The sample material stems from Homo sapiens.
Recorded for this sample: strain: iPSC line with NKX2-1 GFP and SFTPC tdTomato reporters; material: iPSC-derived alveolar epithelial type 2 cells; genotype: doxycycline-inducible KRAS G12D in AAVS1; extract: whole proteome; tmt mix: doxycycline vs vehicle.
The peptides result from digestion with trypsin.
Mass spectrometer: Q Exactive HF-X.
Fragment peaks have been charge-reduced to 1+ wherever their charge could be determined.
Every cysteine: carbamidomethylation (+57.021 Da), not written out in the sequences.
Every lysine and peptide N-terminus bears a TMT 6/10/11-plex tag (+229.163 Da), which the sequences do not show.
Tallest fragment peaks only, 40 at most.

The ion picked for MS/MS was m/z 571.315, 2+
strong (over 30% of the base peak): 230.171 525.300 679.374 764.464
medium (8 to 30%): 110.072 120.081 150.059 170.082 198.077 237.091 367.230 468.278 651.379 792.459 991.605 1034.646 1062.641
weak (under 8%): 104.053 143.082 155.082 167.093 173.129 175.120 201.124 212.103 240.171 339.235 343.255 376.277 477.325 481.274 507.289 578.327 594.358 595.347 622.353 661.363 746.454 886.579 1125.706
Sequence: HTGPGLLSM (uncertain, 50%); or HTGPGILSM (uncertain, 50%)
The I/L forms fit the peaks equally well.
Ion assignments under the best match: 104.05 -> imm. M | 110.07 -> imm. H | 150.06 -> y1 | 155.08 -> int(GP) | 173.13 -> int(LS-CO) | 201.12 -> int(LS) | 212.10 -> int(GPG) | 230.17 -> cleaved tag | 237.09 -> y2 | 339.24 -> a1 | 367.23 -> b1 | 468.28 -> b2 | 507.29 -> b3-H2O | 525.30 -> b3 | 594.36 -> a4 | 622.35 -> b4 | 651.38 -> a5 | 661.36 -> b5-H2O | 679.37 -> b5 | 764.46 -> a6 | 792.46 -> b6